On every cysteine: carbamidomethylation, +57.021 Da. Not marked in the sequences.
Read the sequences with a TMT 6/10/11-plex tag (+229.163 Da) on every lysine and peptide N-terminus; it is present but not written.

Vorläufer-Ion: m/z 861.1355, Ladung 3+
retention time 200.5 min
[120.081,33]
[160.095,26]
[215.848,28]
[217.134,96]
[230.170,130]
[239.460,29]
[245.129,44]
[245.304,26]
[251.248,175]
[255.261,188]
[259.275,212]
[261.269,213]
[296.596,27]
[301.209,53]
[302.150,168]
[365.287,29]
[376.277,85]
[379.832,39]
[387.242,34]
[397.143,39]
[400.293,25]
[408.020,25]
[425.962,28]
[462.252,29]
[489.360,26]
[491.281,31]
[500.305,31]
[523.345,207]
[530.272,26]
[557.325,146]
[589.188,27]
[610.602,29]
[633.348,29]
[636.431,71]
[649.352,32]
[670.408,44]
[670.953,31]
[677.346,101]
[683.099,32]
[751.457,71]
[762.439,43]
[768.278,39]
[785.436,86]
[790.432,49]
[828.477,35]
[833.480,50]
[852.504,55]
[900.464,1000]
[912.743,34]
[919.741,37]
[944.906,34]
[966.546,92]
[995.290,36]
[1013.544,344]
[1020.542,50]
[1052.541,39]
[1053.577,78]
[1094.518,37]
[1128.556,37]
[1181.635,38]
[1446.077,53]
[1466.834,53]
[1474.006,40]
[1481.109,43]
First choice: AAQGIDDIPFGITSNTDIFK (0.99)
PTMs: only the fixed ones
Chemical formula: C111[13C]8H187N25[15N]2O36
Calculated monoisotopic mass: 2580.3841 Da
Bond coverage: 14 of 19
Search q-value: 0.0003
Neutral mass: 2580.385 Da
Stretches of unproven order: A2-Q3, P9-T13
Fragment matches: b7 = 900.464, b8 = 1013.544, y2 = 523.345, int. PFG = 302.150, b4 = 557.325, whole tag = 230.170, int. PF-28 = 217.134, y6 = 966.546, b6 = 785.436, y1 = 376.277, y7 = 1053.577, y3 = 636.431, y4 = 751.457, y5 = 852.504, b1 = 301.209, int. PF = 245.129, b5 = 670.408, F immonium = 120.081, b3 = 500.305

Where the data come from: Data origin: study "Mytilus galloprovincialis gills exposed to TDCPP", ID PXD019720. Species: Mytilus galloprovincialis. The sample: run type: fraction series; material: gills; mixed conditions: control, solvent control (acetone) and TDCPP 10 µg/L at 7 and 28 days; extract: high pH reversed-phase peptide fraction; fraction: fraction 5. The enzyme used for digestion was trypsin. Acquisition was done on LTQ Orbitrap Elite.